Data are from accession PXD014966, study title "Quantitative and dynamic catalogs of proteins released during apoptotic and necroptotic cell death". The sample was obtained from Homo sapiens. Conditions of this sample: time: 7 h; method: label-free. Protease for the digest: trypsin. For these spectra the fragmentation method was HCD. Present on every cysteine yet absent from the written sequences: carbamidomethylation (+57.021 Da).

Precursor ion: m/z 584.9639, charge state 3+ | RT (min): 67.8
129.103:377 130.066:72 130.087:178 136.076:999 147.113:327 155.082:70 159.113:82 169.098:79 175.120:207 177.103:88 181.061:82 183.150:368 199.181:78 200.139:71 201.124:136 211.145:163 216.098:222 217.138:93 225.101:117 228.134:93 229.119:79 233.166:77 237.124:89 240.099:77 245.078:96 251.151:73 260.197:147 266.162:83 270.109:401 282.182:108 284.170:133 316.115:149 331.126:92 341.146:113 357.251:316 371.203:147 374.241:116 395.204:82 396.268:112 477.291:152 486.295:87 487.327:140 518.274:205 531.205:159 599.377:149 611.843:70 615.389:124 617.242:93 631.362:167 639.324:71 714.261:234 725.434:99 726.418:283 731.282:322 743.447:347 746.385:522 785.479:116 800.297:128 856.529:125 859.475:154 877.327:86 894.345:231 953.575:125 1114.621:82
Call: SQDEAPGDPIQQLNLK - 99%
Modifications: none; Elemental formula: C74H121N21O28; Calculated mass: 1751.8690 Da; Matched intensity: 35%; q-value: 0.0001; From protein: Fermitin family homolog 3 (FERMT3, Q86UX7); Species: Homo sapiens
Identified fragments: {"y1-H2O+": 129.103, "y1-NH3+": 130.087, "y1+": 147.113, "b2+": 216.098, "y2+": 260.197, "int PGD": 270.109, "int DEA": 316.115, "b3+": 331.126, "int APGD": 341.146, "y3+": 374.241, "y8++": 477.291, "y4+": 487.327, "b5+": 531.205, "y11++": 611.843, "y5+": 615.389, "y6-NH3+": 726.418, "y6+": 743.447, "b8+": 800.297, "y7+": 856.529, "y8+": 953.575}
Probable second peptide in the scan: KDDEENYLDLFSHK/3 at m/z 584.94, with y2+ 284.170, y3+ 371.203, y4+ 518.274, b5+ 617.242, y5+ 631.362, b6+ 731.282, y6+ 746.385, y7+ 859.475, b7+ 894.345